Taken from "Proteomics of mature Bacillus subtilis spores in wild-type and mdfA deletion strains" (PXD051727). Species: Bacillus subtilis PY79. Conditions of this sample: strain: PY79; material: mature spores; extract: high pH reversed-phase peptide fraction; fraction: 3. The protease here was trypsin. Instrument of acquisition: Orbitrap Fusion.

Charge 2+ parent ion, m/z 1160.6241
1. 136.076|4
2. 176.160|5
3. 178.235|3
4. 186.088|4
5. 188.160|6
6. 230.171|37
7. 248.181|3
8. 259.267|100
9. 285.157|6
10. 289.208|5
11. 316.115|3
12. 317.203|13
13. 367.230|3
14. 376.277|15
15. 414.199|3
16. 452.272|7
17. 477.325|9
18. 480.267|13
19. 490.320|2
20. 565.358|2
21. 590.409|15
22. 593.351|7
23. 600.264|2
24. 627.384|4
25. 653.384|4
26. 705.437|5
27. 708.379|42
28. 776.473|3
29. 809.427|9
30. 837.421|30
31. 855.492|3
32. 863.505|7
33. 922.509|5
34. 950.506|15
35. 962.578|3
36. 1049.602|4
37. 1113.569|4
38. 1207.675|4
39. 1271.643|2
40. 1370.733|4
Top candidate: [TMT6plex]-SYLDELYGTSVSADLTK[TMT6plex] (very high, 99%)
Mods: a TMT 6/10/11-plex tag on the N-terminus and a TMT 6/10/11-plex tag on K17
Monoisotopic mass: 2319.2252 Da
Mass error: +3.7 ppm
Share of listed intensity explained: 64%
Order not shown by the fragments: G8-T9
Matched peaks: Imm-Y (136.08); intact tag (230.17); a1 (289.21); b1 (317.20); y1 (376.28); a2 (452.27); y2 (477.33); b2 (480.27); a3 (565.36); y3 (590.41); b3 (593.35); y4 (705.44); b4 (708.38); y5 (776.47); a5 (809.43); b5 (837.42); y6 (863.51); a6 (922.51); b6 (950.51); y7 (962.58); y8 (1049.60); b7 (1113.57); y10 (1207.68); b9 (1271.64); y11 (1370.73)